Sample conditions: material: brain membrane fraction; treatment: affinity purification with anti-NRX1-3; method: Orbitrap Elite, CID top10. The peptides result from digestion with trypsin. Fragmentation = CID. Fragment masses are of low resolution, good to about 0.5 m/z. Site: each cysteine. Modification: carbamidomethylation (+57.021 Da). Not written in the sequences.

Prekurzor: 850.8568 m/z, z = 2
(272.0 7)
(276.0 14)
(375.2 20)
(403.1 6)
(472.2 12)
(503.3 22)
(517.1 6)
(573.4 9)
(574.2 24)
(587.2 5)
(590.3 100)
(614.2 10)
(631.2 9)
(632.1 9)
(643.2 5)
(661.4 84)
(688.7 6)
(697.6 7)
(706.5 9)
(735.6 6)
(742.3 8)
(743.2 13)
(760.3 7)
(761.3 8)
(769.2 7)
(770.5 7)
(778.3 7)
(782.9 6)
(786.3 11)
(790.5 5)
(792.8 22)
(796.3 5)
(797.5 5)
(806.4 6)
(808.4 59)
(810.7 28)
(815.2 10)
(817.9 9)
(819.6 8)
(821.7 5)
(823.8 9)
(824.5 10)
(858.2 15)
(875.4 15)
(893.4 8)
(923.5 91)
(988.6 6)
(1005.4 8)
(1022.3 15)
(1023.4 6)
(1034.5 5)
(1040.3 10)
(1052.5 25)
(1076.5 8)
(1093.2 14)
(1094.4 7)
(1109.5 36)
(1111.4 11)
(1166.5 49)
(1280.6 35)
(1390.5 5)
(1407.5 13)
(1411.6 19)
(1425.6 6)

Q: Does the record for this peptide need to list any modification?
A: No, nothing to report.

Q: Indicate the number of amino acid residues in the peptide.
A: Length: 15 residues.

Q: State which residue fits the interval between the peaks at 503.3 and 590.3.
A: For a gap of 87.0, the match is serine (S), with residue mass 87.0.

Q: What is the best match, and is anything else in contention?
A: ECMNGGEDFASQVTR
Confidence: firm, 99%

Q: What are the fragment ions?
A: 590.3 [y5]; 923.5 [y8]; 661.4 [y6]; 808.4 [y7]; 1166.5 [y11]; 1109.5 [y10]; 1280.6 [y12]; 1052.5 [y9]; 574.2 [b5-H2O]; 503.3 [y4]; 375.2 [y3]; 1411.6 [y13]; 1022.3 [b9-H2O]; 276.0 [y2]; 1407.5 [b13-H2O]; 1111.4 [b10]; 786.3 [y14^2]; 1040.3 [b9]; 631.2 [b6-H2O]; 706.5 [y13^2]; 893.4 [b8]; 761.3 [b7-NH3]; 760.3 [b7-H2O]; 778.3 [b7]; 272.0 [b2-H2O]; 1425.6 [b13]; 403.1 [b3-H2O]; 517.1 [b4-H2O]; 1034.5 [y9-H2O]; 790.5 [y7-H2O]

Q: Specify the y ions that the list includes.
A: y2, y3, y4, y5, y6, y7, y8, y9, y10, y11, y12, y13 and y14.

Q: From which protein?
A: Astrotactin-1 (Astn1, Q61137, Mus musculus), residues 256 to 270; the same sequence is also encoded elsewhere (other genes: 1).